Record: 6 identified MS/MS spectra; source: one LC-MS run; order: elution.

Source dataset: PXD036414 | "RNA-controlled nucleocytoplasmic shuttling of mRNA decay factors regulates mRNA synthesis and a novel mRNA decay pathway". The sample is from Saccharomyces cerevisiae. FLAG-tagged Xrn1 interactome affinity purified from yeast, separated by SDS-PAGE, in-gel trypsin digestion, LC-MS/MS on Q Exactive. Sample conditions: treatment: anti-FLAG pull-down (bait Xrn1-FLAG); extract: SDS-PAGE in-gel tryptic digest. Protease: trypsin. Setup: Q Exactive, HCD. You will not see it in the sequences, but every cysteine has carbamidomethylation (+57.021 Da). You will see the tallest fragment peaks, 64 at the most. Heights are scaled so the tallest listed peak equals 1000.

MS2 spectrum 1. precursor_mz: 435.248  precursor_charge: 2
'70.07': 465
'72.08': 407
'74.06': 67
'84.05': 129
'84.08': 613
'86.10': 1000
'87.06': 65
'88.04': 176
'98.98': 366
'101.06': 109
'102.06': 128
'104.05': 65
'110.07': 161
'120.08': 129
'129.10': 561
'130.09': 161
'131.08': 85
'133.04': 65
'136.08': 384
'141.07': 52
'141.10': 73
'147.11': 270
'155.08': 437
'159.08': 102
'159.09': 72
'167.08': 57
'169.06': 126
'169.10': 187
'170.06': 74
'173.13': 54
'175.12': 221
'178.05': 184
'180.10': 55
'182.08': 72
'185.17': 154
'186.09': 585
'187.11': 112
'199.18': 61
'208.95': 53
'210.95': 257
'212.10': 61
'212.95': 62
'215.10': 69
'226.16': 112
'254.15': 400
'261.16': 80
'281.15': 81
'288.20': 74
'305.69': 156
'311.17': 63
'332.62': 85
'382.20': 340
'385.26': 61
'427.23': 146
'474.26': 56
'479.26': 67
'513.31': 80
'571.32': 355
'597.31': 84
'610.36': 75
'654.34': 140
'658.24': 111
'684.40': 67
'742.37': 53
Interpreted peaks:
147.11 → y1
261.16 → y2
474.26 → y4
571.32 → y5
684.40 → y6
186.09 → b2
129.10 → y1-H2O
130.09 → y1-NH3
169.06 → b2-NH3
311.17 → int(PNV)
70.07 → immonium P
72.08 → immonium V
84.08 → immonium K-NH3
86.10 → immonium L/I
87.06 → immonium N
ID: ANLPNVNK (0.99)
Elemental formula: C37H64N12O12 | Theoretical neutral mass: 868.4767 Da | Bond coverage: 5 of 7

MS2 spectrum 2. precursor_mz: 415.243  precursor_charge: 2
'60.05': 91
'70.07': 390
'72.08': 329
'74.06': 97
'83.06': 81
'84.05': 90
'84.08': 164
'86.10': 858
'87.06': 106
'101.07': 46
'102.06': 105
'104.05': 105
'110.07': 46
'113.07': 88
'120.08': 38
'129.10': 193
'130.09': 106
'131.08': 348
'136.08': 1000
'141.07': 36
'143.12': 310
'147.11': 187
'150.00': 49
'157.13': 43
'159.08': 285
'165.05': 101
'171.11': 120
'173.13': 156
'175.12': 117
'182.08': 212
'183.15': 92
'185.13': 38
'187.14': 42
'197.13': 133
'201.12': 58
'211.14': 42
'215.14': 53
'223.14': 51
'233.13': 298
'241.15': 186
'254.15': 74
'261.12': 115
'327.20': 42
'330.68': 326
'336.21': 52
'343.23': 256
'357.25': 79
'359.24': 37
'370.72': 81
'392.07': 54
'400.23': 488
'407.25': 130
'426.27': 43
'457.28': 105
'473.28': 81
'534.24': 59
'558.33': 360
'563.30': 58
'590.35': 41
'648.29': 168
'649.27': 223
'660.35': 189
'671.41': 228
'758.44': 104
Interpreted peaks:
147.11 → y1
343.23 → y3
457.28 → y4
558.33 → y5
671.41 → y6
336.21 → y6 2+
758.44 → y7
159.08 → b2
129.10 → y1-H2O
130.09 → y1-NH3
327.20 → y6-H2O 2+
370.72 → y7-H2O 2+
141.07 → b2-H2O
254.15 → b3-H2O
131.08 → a2
60.05 → immonium S
70.07 → immonium P
72.08 → immonium V
74.06 → immonium T
84.08 → immonium K-NH3
86.10 → immonium L/I
87.06 → immonium N
ID: ASLTNPVK (0.99)
Elemental formula: C36H64N10O12 | Theoretical neutral mass: 828.4705 Da | Bond coverage: 6 of 7

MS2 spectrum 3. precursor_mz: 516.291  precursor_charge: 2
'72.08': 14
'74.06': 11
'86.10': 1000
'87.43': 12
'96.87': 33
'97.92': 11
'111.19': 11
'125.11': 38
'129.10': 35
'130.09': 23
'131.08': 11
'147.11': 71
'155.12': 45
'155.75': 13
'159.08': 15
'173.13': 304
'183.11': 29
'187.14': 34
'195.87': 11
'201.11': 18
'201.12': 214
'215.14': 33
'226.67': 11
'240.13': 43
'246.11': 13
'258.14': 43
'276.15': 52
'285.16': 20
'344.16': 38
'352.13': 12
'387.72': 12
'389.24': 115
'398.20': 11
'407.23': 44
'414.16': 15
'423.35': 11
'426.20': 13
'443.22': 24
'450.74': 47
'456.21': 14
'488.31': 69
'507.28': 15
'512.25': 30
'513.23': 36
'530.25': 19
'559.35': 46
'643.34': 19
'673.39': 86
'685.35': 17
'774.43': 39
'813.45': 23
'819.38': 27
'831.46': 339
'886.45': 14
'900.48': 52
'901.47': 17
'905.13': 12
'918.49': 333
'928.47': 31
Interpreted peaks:
147.11 → y1
276.15 → y2
389.24 → y3
488.31 → y4
559.35 → y5
673.39 → y6
774.43 → y7
387.72 → y7 2+
831.46 → y8
918.49 → y9
201.12 → b2
258.14 → b3
643.34 → b7
129.10 → y1-H2O
130.09 → y1-NH3
813.45 → y8-H2O
407.23 → y8-H2O 2+
900.48 → y9-H2O
450.74 → y9-H2O 2+
183.11 → b2-H2O
240.13 → b3-H2O
456.21 → b5-NH3
173.13 → a2
507.28 → precursor-H2O 2+
131.08 → int(GT-CO)
159.08 → int(GT)
246.11 → int(SGT)
285.16 → int(NAV)
344.16 → int(GTNA)
72.08 → immonium V
74.06 → immonium T
86.10 → immonium L/I
ID: LSGTNAVLEK (0.99)
Elemental formula: C44H78N12O16 | Theoretical neutral mass: 1030.5659 Da | Bond coverage: 9 of 9

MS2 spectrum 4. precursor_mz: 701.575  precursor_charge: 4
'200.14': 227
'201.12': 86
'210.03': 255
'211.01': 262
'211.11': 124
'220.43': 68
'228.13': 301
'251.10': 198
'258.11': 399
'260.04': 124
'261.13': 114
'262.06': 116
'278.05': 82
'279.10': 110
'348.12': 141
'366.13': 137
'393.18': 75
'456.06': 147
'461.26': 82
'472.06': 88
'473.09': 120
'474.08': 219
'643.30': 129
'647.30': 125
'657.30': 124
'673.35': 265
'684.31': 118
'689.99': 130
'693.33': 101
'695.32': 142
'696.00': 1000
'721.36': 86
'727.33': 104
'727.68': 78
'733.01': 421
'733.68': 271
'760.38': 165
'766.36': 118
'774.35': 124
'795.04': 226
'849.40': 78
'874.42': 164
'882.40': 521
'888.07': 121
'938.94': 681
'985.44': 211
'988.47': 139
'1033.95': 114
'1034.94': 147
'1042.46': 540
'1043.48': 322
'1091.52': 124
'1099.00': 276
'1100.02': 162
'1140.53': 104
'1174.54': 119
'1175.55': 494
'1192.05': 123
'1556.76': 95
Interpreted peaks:
1175.55 → y10
985.44 → y17 2+
657.30 → y17 3+
1042.46 → y18 2+
695.32 → y18 3+
1099.00 → y19 2+
733.01 → y19 3+
1192.05 → y21 2+
795.04 → y21 3+
849.40 → y22 3+
258.11 → b3
1033.95 → y18-NH3 2+
348.12 → int(DYS-H2O)
366.13 → int(DYS)
ID: AADYSVINGNDENHKEDNNESQIVK (0.90)
Elemental formula: C115H179N35O47 | Theoretical neutral mass: 2802.2693 Da | Bond coverage: 6 of 24

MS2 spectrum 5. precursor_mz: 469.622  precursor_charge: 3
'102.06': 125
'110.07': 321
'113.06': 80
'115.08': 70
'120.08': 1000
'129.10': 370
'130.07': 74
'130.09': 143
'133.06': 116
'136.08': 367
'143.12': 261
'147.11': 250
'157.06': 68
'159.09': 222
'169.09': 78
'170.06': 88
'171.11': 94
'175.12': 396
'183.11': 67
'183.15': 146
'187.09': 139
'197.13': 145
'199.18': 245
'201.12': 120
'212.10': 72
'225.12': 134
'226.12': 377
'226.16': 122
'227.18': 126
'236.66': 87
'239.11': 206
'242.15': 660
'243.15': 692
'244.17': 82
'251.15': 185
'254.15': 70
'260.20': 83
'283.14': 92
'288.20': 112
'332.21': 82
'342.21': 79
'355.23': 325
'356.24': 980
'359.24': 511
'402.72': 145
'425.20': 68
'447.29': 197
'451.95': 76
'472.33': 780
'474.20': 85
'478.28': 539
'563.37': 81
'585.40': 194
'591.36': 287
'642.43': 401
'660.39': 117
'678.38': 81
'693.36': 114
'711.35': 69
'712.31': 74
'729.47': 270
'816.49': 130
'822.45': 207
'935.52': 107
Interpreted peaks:
175.12 → y1
288.20 → y2
359.24 → y3
472.33 → y4
236.66 → y4 2+
585.40 → y5
642.43 → y6
729.47 → y7
816.49 → y8
251.15 → b2
478.28 → b5
591.36 → b6
822.45 → b9
935.52 → b10
332.21 → b3-H2O
660.39 → b7-H2O
402.72 → b9-H2O 2+
563.37 → a6
242.15 → int(AGL)
355.23 → int(GLLA)
110.07 → immonium H
ID: HLVAGLSSGLLAIR (0.99)
Elemental formula: C63H111N19O17 | Theoretical neutral mass: 1405.8405 Da | Bond coverage: 10 of 13

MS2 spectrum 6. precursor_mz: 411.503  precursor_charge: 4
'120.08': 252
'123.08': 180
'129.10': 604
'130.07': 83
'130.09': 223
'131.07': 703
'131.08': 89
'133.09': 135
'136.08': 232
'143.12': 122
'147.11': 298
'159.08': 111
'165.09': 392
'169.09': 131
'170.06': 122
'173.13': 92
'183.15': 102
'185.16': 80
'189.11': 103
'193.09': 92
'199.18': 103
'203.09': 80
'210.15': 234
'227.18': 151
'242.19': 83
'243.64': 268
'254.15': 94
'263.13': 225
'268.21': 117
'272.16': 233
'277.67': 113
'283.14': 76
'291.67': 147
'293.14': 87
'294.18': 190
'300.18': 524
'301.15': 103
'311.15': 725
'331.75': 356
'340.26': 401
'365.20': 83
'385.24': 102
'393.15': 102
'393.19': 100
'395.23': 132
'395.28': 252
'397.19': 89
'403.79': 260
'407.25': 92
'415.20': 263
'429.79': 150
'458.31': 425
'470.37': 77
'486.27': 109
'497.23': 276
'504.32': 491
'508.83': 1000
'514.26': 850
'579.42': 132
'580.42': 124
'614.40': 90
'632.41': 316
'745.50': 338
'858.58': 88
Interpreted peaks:
147.11 → y1
294.18 → y2
504.32 → y4
632.41 → y5
745.50 → y6
858.58 → y7
429.79 → y7 2+
458.31 → y8 2+
508.83 → y9 2+
301.15 → b3
415.20 → b4
514.26 → b5
129.10 → y1-H2O
130.09 → y1-NH3
283.14 → b3-H2O
397.19 → b4-H2O
497.23 → b5-NH3
486.27 → a5
254.15 → int(ITG-H2O)
272.16 → int(ITG)
385.24 → int(ITGL)
120.08 → immonium F
ID: GDKNVITGLIKPLFK (0.99)
Elemental formula: C77H131N19O20 | Theoretical neutral mass: 1641.9818 Da | Bond coverage: 11 of 14